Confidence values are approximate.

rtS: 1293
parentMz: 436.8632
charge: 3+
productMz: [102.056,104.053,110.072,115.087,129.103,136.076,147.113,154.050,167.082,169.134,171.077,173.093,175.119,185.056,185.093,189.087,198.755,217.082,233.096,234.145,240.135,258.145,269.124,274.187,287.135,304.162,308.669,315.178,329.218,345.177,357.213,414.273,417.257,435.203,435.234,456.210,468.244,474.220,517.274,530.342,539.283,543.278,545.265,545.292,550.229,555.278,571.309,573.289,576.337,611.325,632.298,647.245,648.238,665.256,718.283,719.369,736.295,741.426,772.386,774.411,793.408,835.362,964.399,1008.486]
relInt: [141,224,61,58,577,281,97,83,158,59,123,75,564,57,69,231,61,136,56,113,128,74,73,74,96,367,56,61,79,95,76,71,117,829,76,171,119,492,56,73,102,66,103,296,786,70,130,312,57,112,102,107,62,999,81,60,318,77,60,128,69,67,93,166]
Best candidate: SEKEVADDMER
ID confidence: near certain, 99%
Runners-up: none
Matched intensity: 63%
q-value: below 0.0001
From protein: ATP-dependent Clp protease proteolytic subunit (clpP, A0A0B7GTQ8)
Residues: 166-176
Precursor neutral mass: 1307.568 Da
Order not shown by the fragments: S1-E2
Ion assignments: 175.119 [y1] | 304.162 [y2] | 435.203 [y3] | 550.229 [y4] | 665.256 [y5] | 736.295 [y6] | 835.362 [y7] | 964.399 [y8] | 217.082 [b2] | 345.177 [b3] | 173.093 [b3^2] | 474.220 [b4] | 573.289 [b5] | 287.135 [y2-NH3] | 647.245 [y5-H2O] | 718.283 [y6-H2O] | 456.210 [b4-H2O] | 555.278 [b5-H2O] | 189.087 [a2] | 545.292 [a5] | 240.135 [EK-H2O internal] | 258.145 [EK internal] | 357.213 [KEV internal] | 102.056 [Imm-E] | 104.053 [Imm-M]

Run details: Recorded for this sample: organism: Treponema phagedenis; material: cell pellet. The protease here was trypsin. Run on Q Exactive.